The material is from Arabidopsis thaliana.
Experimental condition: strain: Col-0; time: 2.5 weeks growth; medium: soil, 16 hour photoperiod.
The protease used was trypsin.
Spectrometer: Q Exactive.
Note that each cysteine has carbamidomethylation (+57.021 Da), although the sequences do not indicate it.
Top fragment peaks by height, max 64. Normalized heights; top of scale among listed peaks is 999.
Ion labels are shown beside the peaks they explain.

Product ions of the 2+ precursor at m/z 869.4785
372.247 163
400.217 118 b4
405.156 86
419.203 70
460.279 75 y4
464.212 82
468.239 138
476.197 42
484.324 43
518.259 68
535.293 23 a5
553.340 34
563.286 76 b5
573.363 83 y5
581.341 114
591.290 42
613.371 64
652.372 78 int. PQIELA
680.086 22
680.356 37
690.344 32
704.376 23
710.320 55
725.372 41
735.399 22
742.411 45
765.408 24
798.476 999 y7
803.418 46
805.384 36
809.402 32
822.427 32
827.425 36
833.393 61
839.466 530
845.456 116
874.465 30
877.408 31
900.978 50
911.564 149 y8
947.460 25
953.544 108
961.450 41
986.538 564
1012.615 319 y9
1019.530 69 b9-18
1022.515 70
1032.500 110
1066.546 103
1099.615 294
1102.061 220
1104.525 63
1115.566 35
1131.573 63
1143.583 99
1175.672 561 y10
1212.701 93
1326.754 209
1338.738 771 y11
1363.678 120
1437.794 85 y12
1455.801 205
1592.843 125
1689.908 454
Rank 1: VSNVYYTIPQIELAK
Confidence: 0.99
Mods: none
Formula: C81H128N18O24
Monoisotopic mass: 1736.9349 Da
Precursor mass error: +4.3 ppm
Explained intensity: 39%
Backbone bonds with an ion: 8 of 14
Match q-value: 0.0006
Observed mass: 1736.942 Da
Residues whose order the peaks leave open: V1-N3, P9-Q10, E12-K15